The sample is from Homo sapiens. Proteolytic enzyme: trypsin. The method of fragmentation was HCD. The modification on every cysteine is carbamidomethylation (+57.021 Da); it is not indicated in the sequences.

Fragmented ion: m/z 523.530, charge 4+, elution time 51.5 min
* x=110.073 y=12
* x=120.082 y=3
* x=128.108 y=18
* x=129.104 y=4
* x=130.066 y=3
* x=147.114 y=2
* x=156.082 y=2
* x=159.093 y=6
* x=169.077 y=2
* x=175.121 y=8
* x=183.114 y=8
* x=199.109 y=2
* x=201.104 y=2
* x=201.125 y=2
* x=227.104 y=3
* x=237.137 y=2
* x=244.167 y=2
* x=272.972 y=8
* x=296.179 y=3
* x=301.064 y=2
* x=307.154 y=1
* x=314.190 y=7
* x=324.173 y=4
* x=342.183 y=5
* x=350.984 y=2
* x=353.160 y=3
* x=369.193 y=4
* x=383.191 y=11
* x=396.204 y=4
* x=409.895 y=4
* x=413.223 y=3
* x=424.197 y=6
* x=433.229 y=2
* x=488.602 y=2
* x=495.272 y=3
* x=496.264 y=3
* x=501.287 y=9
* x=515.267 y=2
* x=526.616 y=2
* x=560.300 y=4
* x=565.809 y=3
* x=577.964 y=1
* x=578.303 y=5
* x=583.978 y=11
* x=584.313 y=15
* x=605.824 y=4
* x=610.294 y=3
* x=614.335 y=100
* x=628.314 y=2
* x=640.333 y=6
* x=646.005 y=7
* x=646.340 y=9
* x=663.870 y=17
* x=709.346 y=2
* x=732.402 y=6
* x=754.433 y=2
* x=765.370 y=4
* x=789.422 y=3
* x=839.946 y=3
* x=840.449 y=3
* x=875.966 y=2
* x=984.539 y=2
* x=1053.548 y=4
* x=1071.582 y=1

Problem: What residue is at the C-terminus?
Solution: Arginine [R].

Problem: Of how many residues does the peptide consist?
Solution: Its length is 17 residues.

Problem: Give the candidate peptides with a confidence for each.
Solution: (+42.01)-LWATNHVPEMVRPTLER
Reliability: 99%

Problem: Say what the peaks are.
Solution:
mz,ion
110.073,Imm-H
128.108,a1+
159.093,Imm-W
175.121,y1+
199.109,int. PT
227.104,int. PE
237.137,int. HV
314.190,a2+
324.173,b2-H2O+
342.183,b2+
353.160,int. TNH
383.191,b6++
409.895,y10+++
413.223,b3+
424.197,int. ATNH
488.602,y12+++
496.264,b4-H2O+
501.287,y8++
526.616,y13+++
560.300,y14+++
565.809,y9++
583.978,y15+++
584.313,y15+++ isotope
605.824,y10-NH3++
614.335,y10++
628.314,b5+
646.005,y16+++
646.340,y16+++ isotope
663.870,y11++
732.402,y12++
754.433,y6-NH3+
765.370,b6+
789.422,y13++
839.946,y14++
840.449,y14++ isotope
984.539,y8-NH3+

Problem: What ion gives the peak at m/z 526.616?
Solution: At m/z 526.616 the ion is y13+++, which denotes the last 13 residues (NHVPEMVRPTLER), charge 3+.